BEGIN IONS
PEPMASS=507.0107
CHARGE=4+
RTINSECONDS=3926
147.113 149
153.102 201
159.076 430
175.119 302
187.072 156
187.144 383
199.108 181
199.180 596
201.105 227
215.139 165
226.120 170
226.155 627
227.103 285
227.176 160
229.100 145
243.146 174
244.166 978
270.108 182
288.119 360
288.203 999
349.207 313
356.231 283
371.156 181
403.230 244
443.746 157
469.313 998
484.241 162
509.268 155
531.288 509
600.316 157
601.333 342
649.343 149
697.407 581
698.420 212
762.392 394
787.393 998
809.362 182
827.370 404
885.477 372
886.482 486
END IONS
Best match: TGETLPEIEDKDPMPKPK [fairly confident, 90%]
Mods: none | Molecular formula: C88H145N21O31S | Calculated mass: 2024.0136 Da | Precursor error: +0.0 ppm | Explained intensity: 39% | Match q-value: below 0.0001 | Neutral mass: 2024.014 Da
Assigned peaks: 147.113 [y1]; 244.166 [y2]; 469.313 [y4]; 697.407 [y6]; 349.207 [y6²⁺]; 649.343 [y11²⁺]; 762.392 [y13²⁺]; 159.076 [b2]; 288.119 [b3]; 226.155 [y2-H2O]; 270.108 [b3-H2O]; 371.156 [b4-H2O]; 484.241 [b5-H2O]

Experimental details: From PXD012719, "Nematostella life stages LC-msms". The origin of the sample is Nematostella vectensis. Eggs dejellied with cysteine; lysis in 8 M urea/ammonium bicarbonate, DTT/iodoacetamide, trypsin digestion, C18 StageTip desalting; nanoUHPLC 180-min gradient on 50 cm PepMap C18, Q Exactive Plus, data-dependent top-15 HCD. Digestion was done with trypsin. Note that fragmentation was by HCD.